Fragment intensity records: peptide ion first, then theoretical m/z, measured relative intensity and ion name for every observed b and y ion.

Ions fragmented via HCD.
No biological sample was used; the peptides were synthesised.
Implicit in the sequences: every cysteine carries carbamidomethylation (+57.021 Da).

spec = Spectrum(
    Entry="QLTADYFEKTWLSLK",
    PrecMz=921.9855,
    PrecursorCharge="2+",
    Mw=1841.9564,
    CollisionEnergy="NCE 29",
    mz=[147.11, 242.15, 260.20, 343.20, 347.23, 460.31, 529.26, 646.39, 657.86, 715.37, 747.44, 750.89, 801.41, 857.96, 875.53, 1004.58, 1151.65, 1314.71, 1429.74, 1500.77, 1583.77, 1601.82],
    I=[43, 71, 30, 36, 91, 36, 6, 33, 42, 32, 56, 30, 100, 37, 46, 61, 95, 69, 65, 45, 8, 79],
    annotation=["y_1", "b_2", "y_2", "b_3", "y_3", "y_4", "b_5", "y_5", "y_10++", "y_11++", "y_6", "y_12++", "y_13++", "y_14++", "y_7", "y_8", "y_9", "y_10", "y_11", "y_12", "b_13", "y_13"]
)

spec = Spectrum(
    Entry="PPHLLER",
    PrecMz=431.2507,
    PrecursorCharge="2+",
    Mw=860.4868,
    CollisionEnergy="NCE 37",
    mz=[175.12, 195.11, 334.20, 382.72, 417.25, 530.33, 667.39, 764.44],
    I=[72, 10, 100, 38, 47, 82, 55, 46],
    annotation=["y_1", "b_2", "y_5++", "y_6++", "y_3", "y_4", "y_5", "y_6"]
)

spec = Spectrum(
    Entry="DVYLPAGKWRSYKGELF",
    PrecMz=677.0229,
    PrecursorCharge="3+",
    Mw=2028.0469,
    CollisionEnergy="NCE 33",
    mz=[166.09, 215.10, 279.17, 378.17, 465.23, 491.25, 593.33, 657.35, 659.34, 685.86, 721.38, 769.91, 811.43, 826.45, 843.42, 907.98, 999.53, 1185.61, 1186.64, 1370.72],
    I=[13, 45, 10, 43, 1, 2, 4, 2, 1, 8, 10, 100, 1, 18, 1, 11, 1, 3, 2, 1],
    annotation=["y_1", "b_2", "y_2", "b_3", "y_4", "b_4", "y_5", "y_10++", "b_6", "y_11++", "y_12++", "y_13++", "b_14++", "y_14++", "y_7", "y_15++", "y_8", "y_9", "b_10", "y_11"]
)

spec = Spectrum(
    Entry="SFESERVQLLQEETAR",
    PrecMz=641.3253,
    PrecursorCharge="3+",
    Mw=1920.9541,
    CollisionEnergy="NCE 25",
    mz=[175.12, 235.11, 246.16, 347.20, 364.15, 367.18, 418.20, 423.72, 476.25, 480.26, 482.23, 538.77, 595.31, 605.29, 659.34, 671.88, 723.86, 733.35, 779.91, 844.43, 846.43, 917.97, 959.52, 963.45, 1076.54, 1189.62, 1317.68],
    I=[2, 25, 1, 3, 6, 4, 1, 4, 8, 2, 8, 16, 5, 22, 3, 3, 2, 36, 36, 100, 11, 1, 5, 8, 13, 5, 1],
    annotation=["y_1", "b_2", "y_2", "y_3", "b_3", "y_6++", "b_7++", "y_7++", "y_4", "y_8++", "b_8++", "b_9++", "b_10++", "y_5", "b_11++", "y_11++", "b_12++", "y_6", "y_13++", "y_14++", "y_7", "y_15++", "y_8", "b_8", "b_9", "b_10", "b_11"]
)

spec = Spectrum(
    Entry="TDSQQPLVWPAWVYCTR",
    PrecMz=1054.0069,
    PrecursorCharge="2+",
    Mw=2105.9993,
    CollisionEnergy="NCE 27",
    mz=[175.12, 217.08, 276.17, 304.11, 432.17, 436.20, 526.75, 560.23, 599.26, 619.79, 657.28, 669.33, 698.33, 770.37, 774.40, 838.42, 869.44, 884.41, 902.45, 945.97, 955.45, 1003.48, 1052.50, 1055.52, 1152.57, 1223.61, 1238.58, 1337.65, 1409.68, 1450.73, 1547.78, 1675.84],
    I=[2, 8, 2, 3, 14, 5, 1, 39, 13, 2, 2, 1, 10, 9, 8, 2, 25, 6, 1, 1, 4, 1, 100, 14, 1, 1, 86, 15, 1, 5, 69, 2],
    annotation=["y_1", "b_2", "y_2", "b_3", "b_4", "y_3", "y_8++", "b_5", "y_4", "y_9++", "b_6", "y_10++", "y_5", "b_7", "y_12++", "y_13++", "b_8", "y_6", "y_14++", "y_15++", "y_7", "y_16++", "y_8", "b_9", "b_10", "b_11", "y_9", "y_10", "b_12", "y_11", "y_12", "y_13"]
)

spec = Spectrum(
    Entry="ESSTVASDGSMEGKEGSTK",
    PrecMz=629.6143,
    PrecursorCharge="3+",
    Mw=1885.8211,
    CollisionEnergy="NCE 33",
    mz=[147.11, 217.08, 392.21, 521.26, 555.76, 613.27, 656.79, 692.31, 706.37, 741.84, 792.36, 835.42, 835.88, 966.46, 1110.51, 1312.57],
    I=[19, 8, 9, 8, 29, 26, 50, 100, 25, 13, 9, 16, 14, 16, 13, 13],
    annotation=["y_1", "b_2", "y_4", "y_5", "y_11++", "y_12++", "y_13++", "y_14++", "y_7", "y_15++", "y_16++", "y_8", "y_17++", "y_9", "y_11", "y_13"]
)

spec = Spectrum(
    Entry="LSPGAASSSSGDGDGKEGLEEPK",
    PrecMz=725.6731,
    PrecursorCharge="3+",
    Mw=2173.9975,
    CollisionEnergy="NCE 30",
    mz=[147.11, 201.12, 244.17, 355.20, 373.21, 426.23, 493.76, 502.25, 551.27, 579.79, 615.33, 637.30, 665.81, 672.36, 709.33, 752.84, 796.36, 801.40, 837.38, 839.87, 875.39, 902.42, 910.91, 939.42, 986.52, 987.95, 1158.56, 1273.59, 1330.61, 1417.64, 1504.68, 1591.71],
    I=[14, 30, 100, 16, 9, 3, 36, 9, 5, 33, 5, 16, 13, 20, 21, 24, 32, 24, 4, 60, 47, 4, 22, 81, 19, 73, 16, 5, 5, 5, 4, 3],
    annotation=["y_1", "b_2", "y_2", "b_4", "y_3", "b_5", "y_9++", "y_4", "y_10++", "y_11++", "y_5", "y_12++", "y_13++", "y_6", "y_14++", "y_15++", "y_16++", "y_7", "b_19++", "y_17++", "y_18++", "b_11", "y_19++", "y_20++", "y_9", "y_21++", "y_11", "y_12", "y_13", "y_14", "y_15", "y_16"]
)

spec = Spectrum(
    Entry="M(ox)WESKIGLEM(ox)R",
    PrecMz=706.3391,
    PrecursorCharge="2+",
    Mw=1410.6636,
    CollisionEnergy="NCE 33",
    mz=[175.12, 322.15, 334.12, 431.74, 451.20, 463.16, 475.26, 539.78, 550.20, 564.28, 621.30, 632.82, 734.39, 791.38, 848.40, 862.48, 949.51, 1078.56, 1090.52, 1264.64],
    I=[31, 28, 83, 4, 10, 66, 8, 7, 16, 9, 100, 15, 65, 17, 4, 21, 56, 47, 6, 7],
    annotation=["y_1", "y_2", "b_2", "y_7++", "y_3", "b_3", "y_8++", "y_9++", "b_4", "y_4", "y_5", "y_10++", "y_6", "b_6", "b_7", "y_7", "y_8", "y_9", "b_9", "y_10"]
)

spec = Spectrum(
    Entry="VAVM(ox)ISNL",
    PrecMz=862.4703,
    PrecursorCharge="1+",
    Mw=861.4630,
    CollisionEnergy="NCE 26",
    mz=[171.11, 246.14, 270.18, 333.18, 417.22, 446.26, 530.30, 593.30, 617.33, 692.36, 731.38, 763.40],
    I=[3, 2, 17, 5, 100, 9, 72, 28, 25, 14, 24, 3],
    annotation=["b_2", "y_2", "b_3", "y_3", "b_4", "y_4", "b_5", "y_5", "b_6", "y_6", "b_7", "y_7"]
)

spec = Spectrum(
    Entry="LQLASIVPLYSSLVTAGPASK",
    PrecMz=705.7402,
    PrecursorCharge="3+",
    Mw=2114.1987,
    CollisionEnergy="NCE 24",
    mz=[242.15, 355.23, 426.27, 459.26, 513.30, 590.81, 626.39, 631.34, 695.88, 725.46, 730.41, 745.42, 843.49, 930.53, 935.59, 1017.56, 1390.76],
    I=[100, 31, 19, 22, 10, 9, 12, 15, 44, 27, 35, 24, 10, 16, 14, 17, 31],
    annotation=["b_2", "b_3", "b_4", "y_5", "b_5", "y_12++", "b_6", "y_7", "y_14++", "b_7", "y_8", "y_15++", "y_9", "y_10", "b_9", "y_11", "y_14"]
)

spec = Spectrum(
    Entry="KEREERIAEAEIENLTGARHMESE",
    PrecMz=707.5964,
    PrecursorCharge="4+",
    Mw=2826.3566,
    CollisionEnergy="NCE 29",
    mz=[148.06, 235.09, 364.14, 414.72, 430.19, 447.90, 458.70, 495.18, 509.22, 528.61, 543.29, 565.77, 566.62, 571.30, 604.31, 606.82, 622.79, 632.23, 638.00, 671.34, 672.33, 727.88, 732.72, 762.37, 778.40, 788.34, 792.40, 822.08, 843.89, 849.43, 894.11, 900.43, 905.97, 916.39, 1017.44, 1130.53],
    I=[25, 27, 3, 5, 1, 4, 5, 2, 16, 4, 6, 6, 10, 5, 4, 5, 5, 2, 8, 77, 9, 33, 20, 5, 42, 4, 63, 17, 2, 100, 5, 3, 17, 34, 29, 3],
    annotation=["y_1", "y_2", "y_3", "b_6++", "y_7++", "b_11+++", "y_8++", "y_4", "y_9++", "b_13+++", "b_4", "y_10++", "b_14+++", "b_9++", "b_15+++", "b_10++", "y_11++", "y_5", "b_16+++", "b_11++", "b_5", "b_12++", "b_19+++", "y_20+++", "b_20+++", "y_6", "b_13++", "b_21+++", "y_15++", "b_14++", "b_23+++", "y_23+++", "b_15++", "y_8", "y_9", "y_10"]
)

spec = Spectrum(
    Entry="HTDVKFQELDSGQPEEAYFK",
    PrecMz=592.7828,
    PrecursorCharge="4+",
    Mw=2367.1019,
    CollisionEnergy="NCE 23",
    mz=[147.11, 239.11, 291.16, 294.18, 354.14, 428.72, 434.21, 442.21, 453.21, 453.22, 457.24, 493.24, 528.28, 549.78, 581.30, 607.30, 650.81, 657.32, 679.32, 743.35, 744.35, 786.37, 883.42],
    I=[1, 1, 1, 3, 1, 1, 1, 100, 10, 10, 4, 3, 7, 6, 1, 17, 17, 12, 32, 38, 12, 7, 78],
    annotation=["y_1", "b_2", "b_5++", "y_2", "b_3", "b_7++", "b_11+++", "y_7++", "b_4", "b_12+++", "y_3", "b_8++", "y_4", "b_9++", "b_5", "b_10++", "b_11++", "y_5", "b_12++", "b_13++", "y_19+++", "y_6", "y_7"]
)